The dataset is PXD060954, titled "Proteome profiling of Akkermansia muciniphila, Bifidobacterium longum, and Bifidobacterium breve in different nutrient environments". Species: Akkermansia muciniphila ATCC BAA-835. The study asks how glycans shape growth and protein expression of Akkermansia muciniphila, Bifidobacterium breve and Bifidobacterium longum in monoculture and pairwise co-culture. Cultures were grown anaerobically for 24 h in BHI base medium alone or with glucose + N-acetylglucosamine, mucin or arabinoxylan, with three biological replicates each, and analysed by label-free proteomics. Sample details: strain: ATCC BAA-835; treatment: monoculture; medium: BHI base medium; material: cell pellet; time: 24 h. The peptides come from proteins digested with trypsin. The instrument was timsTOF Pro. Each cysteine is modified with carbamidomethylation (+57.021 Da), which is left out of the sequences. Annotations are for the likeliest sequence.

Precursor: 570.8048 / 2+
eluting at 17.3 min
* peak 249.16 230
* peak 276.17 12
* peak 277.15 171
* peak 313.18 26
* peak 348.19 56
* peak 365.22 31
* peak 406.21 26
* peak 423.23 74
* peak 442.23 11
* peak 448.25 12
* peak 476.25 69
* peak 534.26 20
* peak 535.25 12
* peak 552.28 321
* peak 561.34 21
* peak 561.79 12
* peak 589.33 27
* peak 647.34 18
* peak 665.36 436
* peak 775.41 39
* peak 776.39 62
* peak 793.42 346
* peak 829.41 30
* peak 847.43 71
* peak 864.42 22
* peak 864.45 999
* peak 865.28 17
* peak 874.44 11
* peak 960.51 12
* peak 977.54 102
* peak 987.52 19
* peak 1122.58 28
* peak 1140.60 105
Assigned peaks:
276.17  y2
423.23  y3
552.28  y4
665.36  y5
793.42  y6
864.45  y7
977.54  y8
277.15  b2
348.19  b3
476.25  b4
589.33  b5
406.21  y3-NH3
534.26  y4-H2O
535.25  y4-NH3
775.41  y6-H2O
776.39  y6-NH3
960.51  y8-NH3
847.43  b7-H2O
249.16  a2
448.25  a4
561.34  a5
561.79  prec-H2O++
1140.60  prec
313.18  internal LAQ
442.23  internal AQIE
Best candidate: YLAQIEFTR (confident, 99%)
Mass error: -2.2 ppm
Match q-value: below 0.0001
From protein: Nitroreductase (Amuc_2137, B2UPR8)
Order taken from the database: T8-R9